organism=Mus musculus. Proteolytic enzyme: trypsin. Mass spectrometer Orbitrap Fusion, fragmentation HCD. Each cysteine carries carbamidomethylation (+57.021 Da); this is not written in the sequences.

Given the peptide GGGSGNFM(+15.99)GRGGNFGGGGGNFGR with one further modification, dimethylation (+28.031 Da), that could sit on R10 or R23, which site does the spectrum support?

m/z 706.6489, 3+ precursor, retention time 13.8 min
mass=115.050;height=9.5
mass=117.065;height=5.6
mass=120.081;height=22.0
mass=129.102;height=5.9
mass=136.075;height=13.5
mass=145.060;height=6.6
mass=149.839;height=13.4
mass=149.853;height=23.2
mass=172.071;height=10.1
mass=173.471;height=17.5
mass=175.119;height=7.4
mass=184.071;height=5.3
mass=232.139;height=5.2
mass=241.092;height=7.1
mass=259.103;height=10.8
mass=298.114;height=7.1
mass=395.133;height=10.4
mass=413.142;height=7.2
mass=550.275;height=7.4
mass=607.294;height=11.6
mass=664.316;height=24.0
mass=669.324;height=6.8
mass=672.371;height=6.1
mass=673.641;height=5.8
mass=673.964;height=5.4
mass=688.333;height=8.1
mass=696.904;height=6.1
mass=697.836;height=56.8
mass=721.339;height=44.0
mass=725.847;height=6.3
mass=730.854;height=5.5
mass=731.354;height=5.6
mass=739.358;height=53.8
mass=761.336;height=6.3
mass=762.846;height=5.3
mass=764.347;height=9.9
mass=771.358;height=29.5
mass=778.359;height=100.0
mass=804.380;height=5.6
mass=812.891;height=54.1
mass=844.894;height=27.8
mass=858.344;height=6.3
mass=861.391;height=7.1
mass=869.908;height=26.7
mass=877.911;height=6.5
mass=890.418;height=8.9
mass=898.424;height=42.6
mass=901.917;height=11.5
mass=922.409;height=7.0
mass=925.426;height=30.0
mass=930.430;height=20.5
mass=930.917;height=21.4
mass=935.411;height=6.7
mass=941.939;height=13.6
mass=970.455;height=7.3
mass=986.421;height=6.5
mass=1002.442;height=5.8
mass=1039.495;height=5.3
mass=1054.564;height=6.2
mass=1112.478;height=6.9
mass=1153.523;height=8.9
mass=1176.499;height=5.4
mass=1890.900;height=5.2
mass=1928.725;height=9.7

When tested against y8 at 721.339, y9 at 778.359 and y10 at 925.426, the placement at R10 holds and the placement at R23 does not. The modification is assigned to R10: GGGSGNFM(+15.99)GR(+28.03)GGNFGGGGGNFGR.

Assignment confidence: 0.85
Fragment ions:
115.050,b2
117.065,int GS-CO
120.081,immonium F
145.060,int GS
172.071,b3
175.119,y1
232.139,y2
241.092,b4-H2O
259.103,b4
298.114,b5-H2O
413.142,b6-NH3
550.275,y5
607.294,y6
664.316,y7
669.324,y14++
697.836,y15++
721.339,y8
739.358,y16-CH4SO++
761.336,y9-NH3
762.846,y16-NH3++
771.358,y16++
778.359,y9
812.891,y17-CH4SO++
844.894,y17++
869.908,y18-CH4SO++
898.424,y19-CH4SO++
901.917,y18++
925.426,y10
930.430,y19++
970.455,y21-CH4SO++
1002.442,y21++
1153.523,y13
1176.499,b13-NH3